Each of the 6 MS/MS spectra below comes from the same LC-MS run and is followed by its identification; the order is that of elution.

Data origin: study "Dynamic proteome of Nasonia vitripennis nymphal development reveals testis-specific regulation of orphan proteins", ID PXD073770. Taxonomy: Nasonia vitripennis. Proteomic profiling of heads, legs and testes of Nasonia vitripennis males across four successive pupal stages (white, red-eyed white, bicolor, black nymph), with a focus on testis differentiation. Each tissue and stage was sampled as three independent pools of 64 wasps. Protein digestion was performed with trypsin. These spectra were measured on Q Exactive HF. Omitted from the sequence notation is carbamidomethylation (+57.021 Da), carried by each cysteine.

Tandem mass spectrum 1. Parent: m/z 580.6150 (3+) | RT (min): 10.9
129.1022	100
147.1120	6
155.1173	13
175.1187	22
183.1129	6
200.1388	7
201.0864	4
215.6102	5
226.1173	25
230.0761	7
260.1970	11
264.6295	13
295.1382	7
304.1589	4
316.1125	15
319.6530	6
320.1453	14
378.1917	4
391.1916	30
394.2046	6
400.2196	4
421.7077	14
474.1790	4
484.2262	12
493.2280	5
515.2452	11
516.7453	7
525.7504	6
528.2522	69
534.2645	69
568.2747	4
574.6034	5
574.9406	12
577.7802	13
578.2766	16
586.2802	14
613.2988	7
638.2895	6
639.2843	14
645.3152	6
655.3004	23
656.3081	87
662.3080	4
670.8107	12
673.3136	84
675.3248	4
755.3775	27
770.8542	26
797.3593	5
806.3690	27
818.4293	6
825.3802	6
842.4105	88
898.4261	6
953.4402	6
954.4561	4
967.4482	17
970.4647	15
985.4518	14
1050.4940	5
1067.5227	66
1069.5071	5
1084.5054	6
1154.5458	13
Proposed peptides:
* KAAEDASPQSVQHSER [confident, 99%]
Elemental formula: C70H114N24O28 | Error: -0.2 ppm | Backbone bonds with an ion: 14 of 15
Fragment ions:
129.1022	100	?
147.1120	6	?
155.1173	13	?
175.1187	22	y1+
183.1129	6	b2-NH3+
200.1388	7	b2+
201.0864	4	internal AE
215.6102	5	?
226.1173	25	internal PQ
230.0761	7	?
260.1970	11	?
264.6295	13	y4++
295.1382	7	?
304.1589	4	y2+
316.1125	15	internal AED
319.6530	6	y5-H2O++
320.1453	14	y5-NH3++
378.1917	4	y6++
391.1916	30	y3+
394.2046	6	?
400.2196	4	b4+
421.7077	14	y7++
474.1790	4	?
484.2262	12	b10-H2O++
493.2280	5	b10++
515.2452	11	b5+
516.7453	7	?
525.7504	6	y9-NH3++
528.2522	69	y4+
534.2645	69	y9++
568.2747	4	b6-H2O+
574.6034	5	prec-H2O+++
574.9406	12	prec-NH3+++
577.7802	13	y10++
578.2766	16	y10++ M+1
586.2802	14	b6+
613.2988	7	y11++
638.2895	6	?
639.2843	14	y5-NH3+
645.3152	6	a7+
655.3004	23	b7-H2O+
656.3081	87	y5+
662.3080	4	?
670.8107	12	y12++
673.3136	84	b7+
675.3248	4	b13++
755.3775	27	y6+
770.8542	26	y14++
797.3593	5	y15-H2O++
806.3690	27	y15++
818.4293	6	?
825.3802	6	y7-NH3+
842.4105	88	y7+
898.4261	6	b9+
953.4402	6	y8-NH3+
954.4561	4	?
967.4482	17	b10-H2O+
970.4647	15	y8+
985.4518	14	b10+
1050.4940	5	y9-NH3+
1067.5227	66	y9+
1069.5071	5	?
1084.5054	6	?
1154.5458	13	y10+

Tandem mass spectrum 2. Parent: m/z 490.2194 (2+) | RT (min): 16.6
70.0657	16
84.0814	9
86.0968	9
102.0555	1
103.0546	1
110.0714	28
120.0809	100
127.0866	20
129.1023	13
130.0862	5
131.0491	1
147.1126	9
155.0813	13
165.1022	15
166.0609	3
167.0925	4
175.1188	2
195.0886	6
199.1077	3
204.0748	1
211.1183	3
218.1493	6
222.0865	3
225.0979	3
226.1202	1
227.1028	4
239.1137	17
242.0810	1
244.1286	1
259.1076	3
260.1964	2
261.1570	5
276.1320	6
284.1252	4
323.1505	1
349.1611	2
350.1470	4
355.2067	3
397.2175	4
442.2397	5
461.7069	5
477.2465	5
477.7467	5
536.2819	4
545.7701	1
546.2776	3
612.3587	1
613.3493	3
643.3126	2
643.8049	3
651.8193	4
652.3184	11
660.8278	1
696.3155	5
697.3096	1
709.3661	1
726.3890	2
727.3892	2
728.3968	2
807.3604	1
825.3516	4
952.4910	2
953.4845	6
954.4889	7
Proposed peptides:
* GPECFQNK [confident, 99%]
Elemental formula: C41H62N12O14S | Error: +1.4 ppm | Backbone bonds with an ion: 6 of 7
Fragment ions:
70.0657	16	imm(P)
84.0814	9	imm(K-NH3)
86.0968	9	?
102.0555	1	imm(E)
103.0546	1	?
110.0714	28	?
120.0809	100	imm(F)
127.0866	20	a2+
129.1023	13	y1-H2O+
130.0862	5	y1-NH3+
131.0491	1	?
147.1126	9	y1+
155.0813	13	b2+
165.1022	15	?
166.0609	3	?
167.0925	4	?
175.1188	2	?
195.0886	6	?
199.1077	3	internal PE-CO
204.0748	1	?
211.1183	3	?
218.1493	6	?
222.0865	3	?
225.0979	3	?
226.1202	1	?
227.1028	4	internal PE
239.1137	17	?
242.0810	1	?
244.1286	1	y2-NH3+
259.1076	3	?
260.1964	2	?
261.1570	5	y2+
276.1320	6	internal FQ
284.1252	4	b3+
323.1505	1	?
349.1611	2	?
350.1470	4	?
355.2067	3	?
397.2175	4	?
442.2397	5	?
461.7069	5	y7++
477.2465	5	?
477.7467	5	?
536.2819	4	y4+
545.7701	1	?
546.2776	3	?
612.3587	1	?
613.3493	3	?
643.3126	2	?
643.8049	3	?
651.8193	4	?
652.3184	11	?
660.8278	1	?
696.3155	5	y5+
697.3096	1	?
709.3661	1	?
726.3890	2	?
727.3892	2	?
728.3968	2	?
807.3604	1	?
825.3516	4	y6+
952.4910	2	?
953.4845	6	?
954.4889	7	?

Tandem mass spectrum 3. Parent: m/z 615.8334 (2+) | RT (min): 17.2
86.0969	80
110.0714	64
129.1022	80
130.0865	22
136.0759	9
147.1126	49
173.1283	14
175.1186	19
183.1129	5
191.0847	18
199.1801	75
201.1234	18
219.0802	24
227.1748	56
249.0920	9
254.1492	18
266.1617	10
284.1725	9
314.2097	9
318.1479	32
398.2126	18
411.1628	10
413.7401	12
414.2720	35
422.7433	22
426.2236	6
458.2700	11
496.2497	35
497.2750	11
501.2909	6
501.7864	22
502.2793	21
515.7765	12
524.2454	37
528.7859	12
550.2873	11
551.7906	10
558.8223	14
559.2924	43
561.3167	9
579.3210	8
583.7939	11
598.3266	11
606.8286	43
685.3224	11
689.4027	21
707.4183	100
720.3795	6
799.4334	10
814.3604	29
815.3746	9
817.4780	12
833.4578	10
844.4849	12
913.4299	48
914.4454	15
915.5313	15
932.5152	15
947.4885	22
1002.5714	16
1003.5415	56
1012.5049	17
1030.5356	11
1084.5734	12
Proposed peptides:
* ISADHPLVGGHK [confident, 99%]
Elemental formula: C54H87N17O16 | Error: +0.5 ppm | Backbone bonds with an ion: 8 of 11
Fragment ions:
86.0969	80	imm(L/I)
110.0714	64	imm(H)
129.1022	80	y1-H2O+
130.0865	22	y1-NH3+
136.0759	9	?
147.1126	49	y1+
173.1283	14	a2+
175.1186	19	?
183.1129	5	b2-H2O+
191.0847	18	?
199.1801	75	?
201.1234	18	b2+
219.0802	24	?
227.1748	56	?
249.0920	9	?
254.1492	18	b3-H2O+
266.1617	10	y2-H2O+
284.1725	9	y2+
314.2097	9	?
318.1479	32	?
398.2126	18	y4+
411.1628	10	internal SADH
413.7401	12	?
414.2720	35	?
422.7433	22	y8++
426.2236	6	?
458.2700	11	?
496.2497	35	a5+
497.2750	11	y5+
501.2909	6	?
501.7864	22	?
502.2793	21	?
515.7765	12	y10++
524.2454	37	b5+
528.7859	12	?
550.2873	11	y11-H2O++
551.7906	10	?
558.8223	14	?
559.2924	43	y11++
561.3167	9	internal PLVGGH
579.3210	8	?
583.7939	11	?
598.3266	11	?
606.8286	43	prec-H2O++
685.3224	11	?
689.4027	21	?
707.4183	100	y7+
720.3795	6	?
799.4334	10	?
814.3604	29	?
815.3746	9	?
817.4780	12	?
833.4578	10	b8+
844.4849	12	y8+
913.4299	48	?
914.4454	15	?
915.5313	15	?
932.5152	15	?
947.4885	22	b10+
1002.5714	16	?
1003.5415	56	?
1012.5049	17	?
1030.5356	11	y10+
1084.5734	12	?
Probably mixed in: M[+15.9949]AVVECVNHR/2 at m/z 615.79, with y1+ 175.1186, b2+ 219.0802, b3+ 318.1479, y3+ 426.2236, y5+ 685.3224, y6+ 814.3604, y7+ 913.4299, y8+ 1012.5049

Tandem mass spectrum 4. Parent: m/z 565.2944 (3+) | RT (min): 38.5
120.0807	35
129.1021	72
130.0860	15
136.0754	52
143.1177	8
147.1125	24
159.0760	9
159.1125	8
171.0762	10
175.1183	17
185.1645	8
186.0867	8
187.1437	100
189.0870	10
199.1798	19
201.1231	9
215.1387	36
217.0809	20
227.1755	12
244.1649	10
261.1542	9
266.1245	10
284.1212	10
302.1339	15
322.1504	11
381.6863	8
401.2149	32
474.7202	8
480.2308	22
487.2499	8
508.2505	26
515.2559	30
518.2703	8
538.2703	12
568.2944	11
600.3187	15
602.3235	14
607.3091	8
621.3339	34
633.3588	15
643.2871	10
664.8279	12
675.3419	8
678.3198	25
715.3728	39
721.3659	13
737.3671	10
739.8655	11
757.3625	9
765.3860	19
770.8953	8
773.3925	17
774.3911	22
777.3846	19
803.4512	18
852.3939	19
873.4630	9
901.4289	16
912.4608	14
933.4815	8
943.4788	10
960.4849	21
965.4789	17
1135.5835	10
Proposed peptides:
* ARDHYFTGLGSGVVSK [probable, 90%]
Elemental formula: C75H116N22O23 | Error: +1.8 ppm | Backbone bonds with an ion: 6 of 15
Fragment ions:
120.0807	35	imm(F)
129.1021	72	y1-H2O+
130.0860	15	y1-NH3+
136.0754	52	imm(Y)
143.1177	8	?
147.1125	24	y1+
159.0760	9	?
159.1125	8	?
171.0762	10	?
175.1183	17	?
185.1645	8	?
186.0867	8	?
187.1437	100	?
189.0870	10	?
199.1798	19	?
201.1231	9	?
215.1387	36	?
217.0809	20	?
227.1755	12	?
244.1649	10	?
261.1542	9	?
266.1245	10	?
284.1212	10	?
302.1339	15	?
322.1504	11	b5++
381.6863	8	?
401.2149	32	?
474.7202	8	b8++
480.2308	22	b4+
487.2499	8	?
508.2505	26	?
515.2559	30	?
518.2703	8	?
538.2703	12	?
568.2944	11	?
600.3187	15	?
602.3235	14	?
607.3091	8	?
621.3339	34	?
633.3588	15	y7+
643.2871	10	b5+
664.8279	12	?
675.3419	8	?
678.3198	25	?
715.3728	39	?
721.3659	13	?
737.3671	10	?
739.8655	11	?
757.3625	9	?
765.3860	19	b15-H2O++
770.8953	8	?
773.3925	17	?
774.3911	22	b15++
777.3846	19	?
803.4512	18	y9+
852.3939	19	?
873.4630	9	?
901.4289	16	?
912.4608	14	?
933.4815	8	?
943.4788	10	?
960.4849	21	?
965.4789	17	?
1135.5835	10	?
Probably mixed in: TLASGQGLIDQAHPER/3 at m/z 564.96, with y1+ 175.1183, b2+ 215.1387, y3+ 401.2149, y4+ 538.2703, y6+ 737.3671, y7+ 852.3939, y8+ 965.4789, y10+ 1135.5835

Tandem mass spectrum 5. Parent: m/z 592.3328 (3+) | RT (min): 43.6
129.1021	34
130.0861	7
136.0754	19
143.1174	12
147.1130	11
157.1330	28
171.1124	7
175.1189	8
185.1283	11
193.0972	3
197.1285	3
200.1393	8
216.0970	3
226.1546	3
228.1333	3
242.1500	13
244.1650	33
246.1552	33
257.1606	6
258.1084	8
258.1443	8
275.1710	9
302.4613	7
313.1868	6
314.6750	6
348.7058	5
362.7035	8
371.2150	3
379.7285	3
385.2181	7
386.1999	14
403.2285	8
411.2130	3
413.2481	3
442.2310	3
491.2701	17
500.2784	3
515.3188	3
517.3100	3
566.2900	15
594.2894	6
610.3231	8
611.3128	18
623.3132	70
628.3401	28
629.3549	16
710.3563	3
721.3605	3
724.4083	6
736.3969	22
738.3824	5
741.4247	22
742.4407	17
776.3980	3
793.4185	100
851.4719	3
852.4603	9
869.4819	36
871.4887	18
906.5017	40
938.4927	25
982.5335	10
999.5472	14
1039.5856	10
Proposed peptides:
* AKVNSQLQIGLGYQQK [confident, 99%]
Elemental formula: C78H131N23O24 | Error: +1.6 ppm | Backbone bonds with an ion: 13 of 15
Fragment ions:
129.1021	34	y1-H2O+
130.0861	7	y1-NH3+
136.0754	19	imm(Y)
143.1174	12	internal IG-CO
147.1130	11	y1+
157.1330	28	?
171.1124	7	internal IG
175.1189	8	?
185.1283	11	?
193.0972	3	?
197.1285	3	?
200.1393	8	b2+
216.0970	3	internal SQ
226.1546	3	?
228.1333	3	internal GLG
242.1500	13	internal QL
244.1650	33	?
246.1552	33	?
257.1606	6	y2-H2O+
258.1084	8	?
258.1443	8	y2-NH3+
275.1710	9	y2+
302.4613	7	?
313.1868	6	?
314.6750	6	b6++
348.7058	5	?
362.7035	8	b7-NH3++
371.2150	3	b7++
379.7285	3	?
385.2181	7	y3-H2O+
386.1999	14	y3-NH3+
403.2285	8	y3+
411.2130	3	?
413.2481	3	b4+
442.2310	3	?
491.2701	17	?
500.2784	3	b5+
515.3188	3	?
517.3100	3	?
566.2900	15	y4+
594.2894	6	?
610.3231	8	b6-H2O+
611.3128	18	b6-NH3+
623.3132	70	y5+
628.3401	28	b6+
629.3549	16	?
710.3563	3	?
721.3605	3	?
724.4083	6	?
736.3969	22	y6+
738.3824	5	?
741.4247	22	b7+
742.4407	17	?
776.3980	3	y7-NH3+
793.4185	100	y7+
851.4719	3	b8-H2O+
852.4603	9	?
869.4819	36	b8+
871.4887	18	?
906.5017	40	y8+
938.4927	25	?
982.5335	10	?
999.5472	14	?
1039.5856	10	b10+
Probably mixed in: AIQELNGTIPK/2 at m/z 592.34, with b2+ 185.1283, y2+ 244.1650, b3+ 313.1868, b4+ 442.2310, y5+ 515.3188, y7+ 742.4407, y8+ 871.4887, y9+ 999.5472

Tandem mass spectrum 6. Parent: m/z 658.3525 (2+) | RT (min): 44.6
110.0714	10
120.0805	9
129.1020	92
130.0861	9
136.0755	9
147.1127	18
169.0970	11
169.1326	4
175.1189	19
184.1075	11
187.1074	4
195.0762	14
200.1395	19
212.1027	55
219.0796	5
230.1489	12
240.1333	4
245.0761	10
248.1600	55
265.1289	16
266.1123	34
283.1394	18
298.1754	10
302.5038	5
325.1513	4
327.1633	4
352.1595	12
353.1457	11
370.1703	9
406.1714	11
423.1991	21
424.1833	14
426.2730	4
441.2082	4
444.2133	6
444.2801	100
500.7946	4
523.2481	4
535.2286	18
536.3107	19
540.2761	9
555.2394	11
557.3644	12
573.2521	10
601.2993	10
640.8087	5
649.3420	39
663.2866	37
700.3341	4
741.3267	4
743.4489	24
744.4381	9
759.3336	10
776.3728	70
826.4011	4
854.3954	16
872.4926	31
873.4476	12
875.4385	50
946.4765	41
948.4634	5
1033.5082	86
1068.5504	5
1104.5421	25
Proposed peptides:
* EDAKEWIPVTK [probable, 90%]
Elemental formula: C60H94N14O19 | Error: +6.4 ppm | Backbone bonds with an ion: 8 of 10
Fragment ions:
110.0714	10	?
120.0805	9	?
129.1020	92	y1-H2O+
130.0861	9	y1-NH3+
136.0755	9	?
147.1127	18	y1+
169.0970	11	?
169.1326	4	?
175.1189	19	?
184.1075	11	?
187.1074	4	?
195.0762	14	?
200.1395	19	?
212.1027	55	?
219.0796	5	?
230.1489	12	y2-H2O+
240.1333	4	?
245.0761	10	b2+
248.1600	55	y2+
265.1289	16	?
266.1123	34	?
283.1394	18	?
298.1754	10	internal PVT
302.5038	5	?
325.1513	4	?
327.1633	4	?
352.1595	12	?
353.1457	11	?
370.1703	9	?
406.1714	11	?
423.1991	21	?
424.1833	14	?
426.2730	4	y4-H2O+
441.2082	4	?
444.2133	6	b4+
444.2801	100	y4+
500.7946	4	y8++
523.2481	4	?
535.2286	18	?
536.3107	19	y9++
540.2761	9	?
555.2394	11	b5-H2O+
557.3644	12	y5+
573.2521	10	b5+
601.2993	10	?
640.8087	5	?
649.3420	39	prec-H2O++
663.2866	37	?
700.3341	4	?
741.3267	4	b6-H2O+
743.4489	24	y6+
744.4381	9	?
759.3336	10	b6+
776.3728	70	?
826.4011	4	?
854.3954	16	b7-H2O+
872.4926	31	y7+
873.4476	12	?
875.4385	50	?
946.4765	41	?
948.4634	5	?
1033.5082	86	?
1068.5504	5	b9+
1104.5421	25	?